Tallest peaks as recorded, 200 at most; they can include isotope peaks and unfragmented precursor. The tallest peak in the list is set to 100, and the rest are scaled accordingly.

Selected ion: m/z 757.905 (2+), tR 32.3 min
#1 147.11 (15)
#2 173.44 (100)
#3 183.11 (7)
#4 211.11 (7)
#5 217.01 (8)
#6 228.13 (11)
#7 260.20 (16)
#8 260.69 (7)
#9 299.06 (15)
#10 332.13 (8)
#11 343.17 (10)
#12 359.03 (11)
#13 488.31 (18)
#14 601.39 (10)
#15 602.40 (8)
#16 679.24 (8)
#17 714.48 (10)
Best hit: INDTNNEIIDIIK
Chance of being right: 99%
Elemental formula: C65H111N17O24 | Share of listed intensity explained: 36% | Precursor neutral mass: 1513.795 Da
Annotated peaks:
y4: 488.31
y2: 260.20
y1: 147.11
b2: 228.13
b3: 343.17
y5: 601.39
y6: 714.48
b2-NH3: 211.11

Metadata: The sample is from Clostridioides difficile 630. Recorded for this sample: strain: 630; material: cell lysate; extract: RNA-bait pull-down eluate (streptavidin beads). Proteolysis: trypsin. Spectra were recorded on Orbitrap Fusion using HCD fragmentation.